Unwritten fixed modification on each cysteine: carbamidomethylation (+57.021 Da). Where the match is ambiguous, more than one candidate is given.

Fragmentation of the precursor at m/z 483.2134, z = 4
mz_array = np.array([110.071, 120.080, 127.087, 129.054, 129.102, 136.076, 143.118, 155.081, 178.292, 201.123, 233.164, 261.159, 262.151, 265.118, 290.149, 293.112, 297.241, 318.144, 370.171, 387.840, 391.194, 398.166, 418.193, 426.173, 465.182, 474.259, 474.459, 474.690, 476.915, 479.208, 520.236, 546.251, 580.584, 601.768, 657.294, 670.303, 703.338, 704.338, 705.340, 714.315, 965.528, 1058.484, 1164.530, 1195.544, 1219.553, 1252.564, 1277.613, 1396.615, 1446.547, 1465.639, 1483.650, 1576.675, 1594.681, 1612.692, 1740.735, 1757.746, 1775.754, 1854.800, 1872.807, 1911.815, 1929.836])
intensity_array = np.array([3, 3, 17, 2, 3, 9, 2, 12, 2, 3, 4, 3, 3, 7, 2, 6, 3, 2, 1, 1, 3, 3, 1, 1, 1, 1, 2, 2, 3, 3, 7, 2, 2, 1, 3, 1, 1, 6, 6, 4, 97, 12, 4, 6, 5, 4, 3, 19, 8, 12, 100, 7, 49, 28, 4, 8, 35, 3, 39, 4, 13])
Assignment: GPYESGSGHSSGLGHQ(deam)ESR
Assignment confidence: 99%
PTMs: deamidation on Q16 | Mass error: -0.2 ppm | Intensity explained: 68% | Bonds covered: 14 of 18 | From protein: Hornerin (HRNR, Q86YZ3) | Location: 572-590 | Taxon: Homo sapiens | Precursor neutral mass: 1928.824 Da
Interpreted peaks: y_2+ at 262.15, y_3+ at 391.19, y_4+ at 520.24, y_5+ at 657.29, y_6+ at 714.32, y_10+ at 1058.48, y_11+ at 1195.54, y_12+ at 1252.56, y_12+++ at 418.19, y_13++ at 670.30, y_14+ at 1396.62, y_15+ at 1483.65, y_16+ at 1612.69, y_17+ at 1775.75, y_18+ at 1872.81, b_2+ at 155.08, b_3+ at 318.14, y_15-H2O+ at 1465.64, y_16-H2O+ at 1594.68, y_17-H2O+ at 1757.75, y_18-H2O+ at 1854.80, a_2+ at 127.09, a_3+ at 290.15, prec+ at 1929.84, internal YE-CO at 265.12, internal YE at 293.11, imm H at 110.07, imm Y at 136.08

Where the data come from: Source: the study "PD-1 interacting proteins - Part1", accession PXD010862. Species: Mus musculus. Experimental condition: material: CD4+ effector T cells; extract: Strep-Tactin affinity purification of PD-1 complexes. Protease used: trypsin. Analysis was carried out on Orbitrap Fusion Lumos. Where isotope peaks gave a fragment's charge, it was converted to its singly charged m/z.